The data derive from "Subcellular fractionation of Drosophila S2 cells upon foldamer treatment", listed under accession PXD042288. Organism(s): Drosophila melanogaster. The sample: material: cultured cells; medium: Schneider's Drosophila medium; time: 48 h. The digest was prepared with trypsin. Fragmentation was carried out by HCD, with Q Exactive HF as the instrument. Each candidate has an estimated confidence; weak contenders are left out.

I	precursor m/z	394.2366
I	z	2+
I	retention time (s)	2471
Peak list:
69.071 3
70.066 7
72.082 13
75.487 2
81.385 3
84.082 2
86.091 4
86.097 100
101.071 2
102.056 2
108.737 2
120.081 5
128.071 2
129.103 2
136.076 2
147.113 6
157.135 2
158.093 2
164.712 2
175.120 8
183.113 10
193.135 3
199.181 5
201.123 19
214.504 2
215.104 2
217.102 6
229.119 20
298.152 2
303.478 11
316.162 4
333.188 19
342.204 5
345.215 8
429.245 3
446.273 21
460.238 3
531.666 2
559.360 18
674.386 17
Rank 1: IDLLGTR (confidence 95%)
Modifications: none | Elemental formula: C34H62N10O11 | Monoisotopic mass: 786.4600 Da | Mass error: -1.7 ppm | Intensity explained: 67% | Observed mass: 786.459 Da
Peak labels: 86.097 immonium L/I | 446.273 y4 | 229.119 b2 | 201.123 a2 | 333.188 y3 | 559.360 y5 | 674.386 y6 | 175.120 y1 | 342.204 b3 | 316.162 y3-NH3 | 429.245 y4-NH3 | 158.093 y1-NH3